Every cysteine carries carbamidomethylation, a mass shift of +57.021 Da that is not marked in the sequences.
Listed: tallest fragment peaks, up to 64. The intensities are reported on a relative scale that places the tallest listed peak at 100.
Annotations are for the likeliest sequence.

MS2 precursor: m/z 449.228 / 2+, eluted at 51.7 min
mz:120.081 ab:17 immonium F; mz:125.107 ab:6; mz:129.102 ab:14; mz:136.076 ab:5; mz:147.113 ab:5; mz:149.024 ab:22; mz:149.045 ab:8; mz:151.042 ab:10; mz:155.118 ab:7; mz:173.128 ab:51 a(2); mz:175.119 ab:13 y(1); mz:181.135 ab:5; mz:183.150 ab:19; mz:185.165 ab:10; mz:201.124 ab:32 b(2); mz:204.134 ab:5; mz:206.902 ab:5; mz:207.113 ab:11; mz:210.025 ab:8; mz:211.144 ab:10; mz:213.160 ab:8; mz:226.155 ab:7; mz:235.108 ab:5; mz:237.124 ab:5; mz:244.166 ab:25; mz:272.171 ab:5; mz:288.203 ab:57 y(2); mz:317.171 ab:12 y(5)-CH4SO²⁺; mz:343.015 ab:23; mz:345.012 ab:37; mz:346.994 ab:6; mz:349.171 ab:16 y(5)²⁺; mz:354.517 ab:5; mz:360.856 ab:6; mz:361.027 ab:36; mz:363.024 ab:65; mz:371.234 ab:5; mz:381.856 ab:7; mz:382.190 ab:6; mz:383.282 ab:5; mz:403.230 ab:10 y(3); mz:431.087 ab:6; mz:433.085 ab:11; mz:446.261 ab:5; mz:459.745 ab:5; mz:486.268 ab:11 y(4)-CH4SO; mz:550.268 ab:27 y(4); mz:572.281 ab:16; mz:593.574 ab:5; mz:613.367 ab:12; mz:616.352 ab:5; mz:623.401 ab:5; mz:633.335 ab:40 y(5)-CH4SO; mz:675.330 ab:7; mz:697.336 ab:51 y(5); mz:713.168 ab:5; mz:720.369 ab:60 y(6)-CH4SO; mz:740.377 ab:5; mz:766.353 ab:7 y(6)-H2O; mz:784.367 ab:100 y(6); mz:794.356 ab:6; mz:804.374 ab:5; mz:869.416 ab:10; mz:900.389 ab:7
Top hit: ISFM(+15.99)DIR (99%)
Mods: oxidation on M4 | Calculated monoisotopic mass: 896.4426 Da | Matched intensity: 49% | Cleavages seen: 6 of 6 | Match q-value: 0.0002 | Source protein: Lysine--tRNA ligase (lysS, Q3ZWX9) | Protein's organism: Dehalococcoides mccartyi | Order not fixed by the main ion series: none

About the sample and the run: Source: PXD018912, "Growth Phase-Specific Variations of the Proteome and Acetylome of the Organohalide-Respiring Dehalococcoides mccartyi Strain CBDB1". Source species: Dehalococcoides mccartyi CBDB1. Sample details: strain: CBDB1; material: cells; medium: carbonate-buffered synthetic medium with acetate, hydrogen and 1,2,3-trichlorobenzene. Protein digestion was performed with trypsin.